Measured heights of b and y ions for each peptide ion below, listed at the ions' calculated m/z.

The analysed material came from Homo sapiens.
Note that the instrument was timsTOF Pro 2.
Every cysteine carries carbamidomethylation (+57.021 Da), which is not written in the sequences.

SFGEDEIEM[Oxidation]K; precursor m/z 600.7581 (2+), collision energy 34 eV
<pre>
[294.148,785] = y2
[423.191,1000] = y3
[536.275,823] = y4
[780.344,747] = y6
[909.387,835] = y7
[966.408,532] = y8
</pre>

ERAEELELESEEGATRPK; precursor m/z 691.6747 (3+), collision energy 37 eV
<pre>
[244.166,403] = y2
[315.190,278] = y6(2+)
[400.267,403] = y3
[429.204,255] = b7(2+)
[444.233,542] = y8(2+)
[485.746,361] = b8(2+)
[486.231,227] = b4
[487.749,500] = y9(2+)
[501.314,264] = y4
[550.267,481] = b9(2+)
[552.270,454] = y10(2+)
[572.352,255] = y5
[608.812,366] = y11(2+)
[615.273,319] = b5
[629.373,412] = y6
[728.357,593] = b6
[758.416,500] = y7
[857.400,1000] = b7
[887.458,301] = y8
[915.429,93] = b16(2+)
[963.956,324] = b17(2+)
[970.484,190] = b8
[972.487,222] = y17(2+)
[974.490,426] = y9
[1099.527,264] = b9
[1103.533,222] = y10
[1186.559,144] = b10
[1216.617,352] = y11
[1315.601,403] = b11
[1345.659,245] = y12
[1572.702,236] = b14
</pre>

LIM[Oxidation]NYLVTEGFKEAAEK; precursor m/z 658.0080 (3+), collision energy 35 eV
<pre>
[374.211,463] = b3
[440.232,593] = y8(2+)
[555.277,854] = y10(2+)
[651.317,301] = b5
[661.354,471] = y12(2+)
[675.367,423] = y6
[742.885,512] = y13(2+)
[799.907,1000] = y14(2+)
[822.436,626] = y7
[863.470,471] = b7
[873.424,545] = y15(2+)
[879.457,195] = y8
[1008.500,480] = y9
[1109.547,309] = y10
</pre>

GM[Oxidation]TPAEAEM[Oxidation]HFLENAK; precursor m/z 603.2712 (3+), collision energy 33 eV
<pre>
[306.112,318] = b3
[461.235,243] = y4
[503.245,349] = y8(2+)
[574.320,357] = y5
[667.806,1000] = y11(2+)
[703.324,525] = y12(2+)
[721.388,306] = y6
[751.851,349] = y13(2+)
[802.375,282] = y14(2+)
[858.447,208] = y7
[1005.482,82] = y8
[1205.562,227] = y10
[1334.604,365] = y11
</pre>

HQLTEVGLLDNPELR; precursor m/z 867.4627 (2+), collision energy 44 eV
<pre>
[266.125,1000] = b2
[379.209,473] = b3
[609.299,663] = b5
[628.341,296] = y5
[743.368,485] = y6
[969.536,59] = y8
[1026.558,320] = y9
[1125.626,296] = y10
[1254.669,373] = y11
[1468.801,160] = y13
</pre>

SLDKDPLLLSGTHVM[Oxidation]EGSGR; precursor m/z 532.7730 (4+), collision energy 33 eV
<pre>
[376.194,575] = y4
[441.750,1000] = b8(2+)
[444.703,724] = y8(2+)
[495.227,828] = y9(2+)
[505.237,575] = y5
[523.738,478] = y10(2+)
[559.272,828] = b5
[567.254,664] = y11(2+)
[652.272,440] = y6
[656.325,299] = b6
[680.338,679] = y13(2+)
[751.340,597] = y7
[769.409,418] = b7
[882.493,313] = b8
[888.399,164] = y8
[995.577,739] = b9
[1046.468,396] = y10
[1133.500,321] = y11
</pre>

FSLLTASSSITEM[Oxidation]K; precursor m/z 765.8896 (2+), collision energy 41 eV
<pre>
[562.324,687] = b5
[633.361,202] = b6
[637.323,455] = y5
[724.355,748] = y6
[811.387,495] = y7
[898.419,1000] = y8
[969.456,101] = y9
[1070.503,828] = y10
[1183.588,505] = y11
</pre>

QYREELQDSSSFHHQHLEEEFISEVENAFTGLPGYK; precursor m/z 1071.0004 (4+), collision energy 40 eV
<pre>
[464.250,975] = y4
[577.334,722] = y5
[634.356,912] = y6
[735.404,797] = y7
[756.372,1000] = y14(2+)
[804.358,785] = b13(2+)
[882.472,785] = y8
[953.509,861] = y9
[1067.552,899] = y10
</pre>

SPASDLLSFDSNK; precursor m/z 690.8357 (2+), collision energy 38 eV
<pre>
[256.129,321] = b3
[261.156,295] = y2
[343.161,487] = b4
[348.188,1000] = y3
[458.188,446] = b5
[463.215,871] = y4
[571.272,461] = b6
[610.283,497] = y5
[684.356,295] = b7
[697.315,632] = y6
[810.399,611] = y7
[923.483,311] = y8
[1033.484,565] = b10
[1038.510,420] = y9
[1125.542,513] = y10
[1196.579,585] = y11
[1293.632,244] = y12
</pre>

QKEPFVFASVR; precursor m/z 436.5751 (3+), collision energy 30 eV
<pre>
[257.161,406] = b2
[274.187,473] = y2
[361.219,333] = y3
[386.203,517] = b3
[432.257,498] = y4
[483.256,188] = b4
[579.325,1000] = y5
[630.325,97] = b5
[678.393,300] = y6
[729.393,319] = b6
[825.462,377] = y7
[922.515,280] = y8
</pre>

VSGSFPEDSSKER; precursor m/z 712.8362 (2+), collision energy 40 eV
<pre>
[606.321,209] = y5
[704.325,135] = b7
[721.348,487] = y6
[850.390,142] = y7
[947.443,1000] = y8
[1094.511,318] = y9
[1121.511,128] = b11
[1181.543,243] = y10
[1238.565,61] = y11
[1325.597,263] = y12
</pre>

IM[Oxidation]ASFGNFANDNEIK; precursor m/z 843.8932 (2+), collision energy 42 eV
<pre>
[261.127,511] = b2
[332.164,364] = b3
[419.196,784] = b4
[732.352,341] = y6
[737.329,739] = b7
[803.389,989] = y7
[884.397,250] = b8
[955.434,1000] = b9
[1064.501,682] = y9
[1069.477,568] = b10
[1121.522,455] = y10
[1268.591,580] = y11
[1355.623,500] = y12
[1426.660,773] = y13
</pre>